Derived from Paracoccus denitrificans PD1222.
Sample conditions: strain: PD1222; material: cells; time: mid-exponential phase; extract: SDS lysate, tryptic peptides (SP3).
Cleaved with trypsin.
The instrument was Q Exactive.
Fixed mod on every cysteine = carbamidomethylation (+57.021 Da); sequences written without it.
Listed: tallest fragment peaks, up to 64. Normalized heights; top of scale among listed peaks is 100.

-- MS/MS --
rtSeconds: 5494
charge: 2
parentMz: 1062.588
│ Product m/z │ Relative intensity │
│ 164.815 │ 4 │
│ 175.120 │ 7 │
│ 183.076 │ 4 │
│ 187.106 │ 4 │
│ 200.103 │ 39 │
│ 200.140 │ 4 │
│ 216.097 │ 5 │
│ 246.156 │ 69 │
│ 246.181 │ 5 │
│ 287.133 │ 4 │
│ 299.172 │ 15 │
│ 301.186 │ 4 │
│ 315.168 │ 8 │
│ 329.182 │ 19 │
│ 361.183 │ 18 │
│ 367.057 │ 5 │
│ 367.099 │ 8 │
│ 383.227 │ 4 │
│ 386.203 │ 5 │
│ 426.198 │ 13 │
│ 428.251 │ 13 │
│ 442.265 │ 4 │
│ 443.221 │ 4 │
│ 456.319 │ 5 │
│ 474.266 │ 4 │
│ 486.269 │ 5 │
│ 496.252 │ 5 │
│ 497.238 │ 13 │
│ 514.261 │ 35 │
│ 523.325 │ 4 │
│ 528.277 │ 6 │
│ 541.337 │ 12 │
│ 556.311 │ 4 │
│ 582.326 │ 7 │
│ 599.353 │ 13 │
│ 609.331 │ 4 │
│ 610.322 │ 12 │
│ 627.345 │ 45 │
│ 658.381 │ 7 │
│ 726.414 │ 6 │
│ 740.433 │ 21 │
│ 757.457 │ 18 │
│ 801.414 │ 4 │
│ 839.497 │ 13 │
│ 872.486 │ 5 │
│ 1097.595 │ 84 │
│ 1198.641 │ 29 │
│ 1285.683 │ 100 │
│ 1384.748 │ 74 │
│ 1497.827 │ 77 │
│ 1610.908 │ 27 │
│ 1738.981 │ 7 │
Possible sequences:
- AQVSGAIIVSTPQDVALIDAR | 99%
PTMs: none
Chemical formula: C92H158N26O31
Explained intensity: 89%
Cleavages seen: 17 of 20
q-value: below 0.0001
From protein: Iron-sulfur cluster carrier protein (Pden_0581, A1AZJ9)
Position in protein: 252-272
Species: Paracoccus denitrificans
Observed mass: 2123.161 Da
Order not shown by the fragments: A1-Q2, P12-Q13, A16-L17
Annotation: y1 (175.120), y2 (246.156), y3 (361.183), y4 (474.266), y6 (658.381), y7 (757.457), y8 (872.486), y10 (1097.595), y11 (1198.641), y12 (1285.683), y13 (1384.748), y14 (1497.827), y15 (1610.908), y17 (1738.981), b2 (200.103), b3 (299.172), b4 (386.203), b5 (443.221), b6 (514.261), b7 (627.345), b8 (740.433), b9 (839.497), b2-NH3 (183.076), b5-NH3 (426.198), b6-H2O (496.252), b6-NH3 (497.238), b7-H2O (609.331), b7-NH3 (610.322), a6 (486.269), a7 (599.353), internal VS (187.106), internal SGA (216.097), internal QVS (315.168), internal SGAI (329.182)